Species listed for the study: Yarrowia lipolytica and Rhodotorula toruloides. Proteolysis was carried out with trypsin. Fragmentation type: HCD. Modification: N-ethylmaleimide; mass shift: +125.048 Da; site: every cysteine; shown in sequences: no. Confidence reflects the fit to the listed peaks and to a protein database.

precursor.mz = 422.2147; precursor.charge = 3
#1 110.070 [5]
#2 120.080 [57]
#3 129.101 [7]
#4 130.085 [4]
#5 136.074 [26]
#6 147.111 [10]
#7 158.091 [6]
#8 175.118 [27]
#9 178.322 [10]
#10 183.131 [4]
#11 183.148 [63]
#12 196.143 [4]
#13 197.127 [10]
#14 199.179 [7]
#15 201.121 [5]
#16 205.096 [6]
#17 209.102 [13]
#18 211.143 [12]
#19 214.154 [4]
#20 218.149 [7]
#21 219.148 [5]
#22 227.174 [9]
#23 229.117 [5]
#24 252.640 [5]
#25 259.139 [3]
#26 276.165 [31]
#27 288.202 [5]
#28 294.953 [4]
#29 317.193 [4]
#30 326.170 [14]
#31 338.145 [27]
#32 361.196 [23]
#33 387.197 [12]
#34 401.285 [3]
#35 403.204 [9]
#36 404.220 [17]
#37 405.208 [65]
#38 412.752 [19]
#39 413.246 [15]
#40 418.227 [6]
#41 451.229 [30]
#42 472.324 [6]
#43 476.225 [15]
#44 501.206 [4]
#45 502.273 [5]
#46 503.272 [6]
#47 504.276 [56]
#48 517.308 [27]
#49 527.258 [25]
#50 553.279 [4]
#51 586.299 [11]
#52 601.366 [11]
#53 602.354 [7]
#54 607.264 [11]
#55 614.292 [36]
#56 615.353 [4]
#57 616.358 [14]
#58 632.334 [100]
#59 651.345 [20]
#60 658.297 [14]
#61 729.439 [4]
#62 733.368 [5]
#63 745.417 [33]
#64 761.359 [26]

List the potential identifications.
AHELYFVETR
Conf.: very high, 99%

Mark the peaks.
- y1, 175.118
- y2, 276.165
- y3, 405.208
- y4, 504.276
- y4^2, 252.640
- y5, 651.345
- b2, 209.102
- b3, 338.145
- b4, 451.229
- b5, 614.292
- b6, 761.359
- y1-17, 158.091
- y2-17, 259.139
- y3-18, 387.197
- a5, 586.299
- a6, 733.368
- VE-28 internal, 201.121
- VE internal, 229.117
- Imm-H, 110.070
- Imm-F, 120.080
- Imm-Y, 136.074

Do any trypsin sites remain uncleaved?
Missed cleavages: none.

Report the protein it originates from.
non-specific serine/threonine protein kinase (Rt10032_c01g0549, A0A511K866, Rhodotorula toruloides), residues 652 to 661 (other genes whose proteins hold it: 2).